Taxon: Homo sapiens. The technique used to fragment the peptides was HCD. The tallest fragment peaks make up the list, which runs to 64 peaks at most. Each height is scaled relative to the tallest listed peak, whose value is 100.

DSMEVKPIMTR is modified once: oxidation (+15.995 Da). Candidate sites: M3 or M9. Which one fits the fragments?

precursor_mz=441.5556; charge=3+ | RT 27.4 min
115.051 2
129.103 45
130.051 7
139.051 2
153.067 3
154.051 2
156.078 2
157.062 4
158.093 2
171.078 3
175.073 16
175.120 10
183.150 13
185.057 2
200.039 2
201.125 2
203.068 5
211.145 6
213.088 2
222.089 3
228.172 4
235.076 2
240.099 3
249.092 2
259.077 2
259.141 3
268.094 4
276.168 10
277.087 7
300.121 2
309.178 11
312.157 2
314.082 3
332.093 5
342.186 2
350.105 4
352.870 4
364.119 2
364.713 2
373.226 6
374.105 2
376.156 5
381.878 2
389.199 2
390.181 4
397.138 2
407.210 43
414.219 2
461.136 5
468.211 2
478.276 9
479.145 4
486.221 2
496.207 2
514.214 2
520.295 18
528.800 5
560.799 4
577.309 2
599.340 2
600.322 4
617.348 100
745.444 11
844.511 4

It is on M3, making the peptide DSM(+15.99)EVKPIMTR. What is seen for y(3) at 407.210, y(4) at 520.295 and y(5) at 617.348 fits M3 and does not fit M9.

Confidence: very high, 99%
Identified fragments: y(5) 617.348, y(3) 407.210, y(4) 520.295, a(2) 175.073, int(PI-CO) 183.150, y(5) 2+ 309.178, y(6) 745.444, y(1) 175.120, y(2) 276.168, y(8)-H2O 2+ 478.276, int(M(+15.99)E) 277.087, int(PI) 211.145, y(6) 2+ 373.226, b(3)-H2O 332.093, b(4)-H2O 461.136, b(2) 203.068, int(M(+15.99)EV) 376.156, y(9)-CH4SO 2+ 528.800, y(7) 844.511, int(VK) 228.172, b(4) 479.145, b(3) 350.105, y(9) 2+ 560.799, y(3)-NH3 390.181, y(5)-NH3 600.322, y(2)-NH3 259.141, int(M(+15.99)E-H2O) 259.077, int(SM(+15.99)E) 364.119, int(SM(+15.99)) 235.076, y(6)-NH3 2+ 364.713, int(PIM) 342.186, y(5)-H2O 599.340, y(1)-NH3 158.093, int(M(+15.99)E-CO) 249.092, b(2)-H2O 185.057, y(3)-H2O 389.199, b(5)-CH4SO 514.214